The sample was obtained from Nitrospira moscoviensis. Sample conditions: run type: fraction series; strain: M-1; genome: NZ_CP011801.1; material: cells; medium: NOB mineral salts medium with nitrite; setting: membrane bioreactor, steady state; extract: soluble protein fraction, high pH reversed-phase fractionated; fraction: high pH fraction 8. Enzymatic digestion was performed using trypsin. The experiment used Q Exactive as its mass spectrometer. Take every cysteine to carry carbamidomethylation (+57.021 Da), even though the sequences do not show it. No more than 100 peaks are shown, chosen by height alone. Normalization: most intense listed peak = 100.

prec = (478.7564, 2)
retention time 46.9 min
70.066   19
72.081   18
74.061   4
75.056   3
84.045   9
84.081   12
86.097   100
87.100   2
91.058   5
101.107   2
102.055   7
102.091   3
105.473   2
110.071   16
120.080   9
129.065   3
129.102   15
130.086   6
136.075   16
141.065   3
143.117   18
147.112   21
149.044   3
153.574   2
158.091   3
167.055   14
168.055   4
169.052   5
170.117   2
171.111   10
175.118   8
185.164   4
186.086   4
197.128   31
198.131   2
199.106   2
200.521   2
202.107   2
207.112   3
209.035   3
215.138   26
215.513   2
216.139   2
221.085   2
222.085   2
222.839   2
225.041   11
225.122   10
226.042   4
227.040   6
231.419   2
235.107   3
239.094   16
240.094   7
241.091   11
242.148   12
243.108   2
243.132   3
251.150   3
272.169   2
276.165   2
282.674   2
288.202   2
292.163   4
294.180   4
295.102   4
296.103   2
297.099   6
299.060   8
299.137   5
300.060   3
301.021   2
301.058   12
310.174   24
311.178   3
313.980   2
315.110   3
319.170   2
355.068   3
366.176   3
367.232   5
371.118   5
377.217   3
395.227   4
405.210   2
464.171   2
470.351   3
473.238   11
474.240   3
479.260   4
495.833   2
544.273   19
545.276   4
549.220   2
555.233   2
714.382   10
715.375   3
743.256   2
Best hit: ELGLAYYK (prob. 99%)
Bonds covered: 5 of 7 | Measured neutral mass: 955.498 Da
Explained peaks: 84.045: imm E-H2O, 84.081: imm K-NH3, 86.097: imm L/I, 87.100: imm L/I isotope, 101.107: imm K, 102.055: a1, 129.102: y1-H2O, 130.086: y1-NH3, 136.075: imm Y, 147.112: y1, 215.138: a2, 216.139: a2 isotope, 225.122: b2-H2O, 242.148: int. GLA, 243.132: b2, 292.163: y2-H2O, 310.174: y2, 311.178: y2 isotope, 395.227: b4-H2O, 405.210: int. GLAY, 473.238: y3, 474.240: y3 isotope, 544.273: y4, 545.276: y4 isotope, 714.382: y6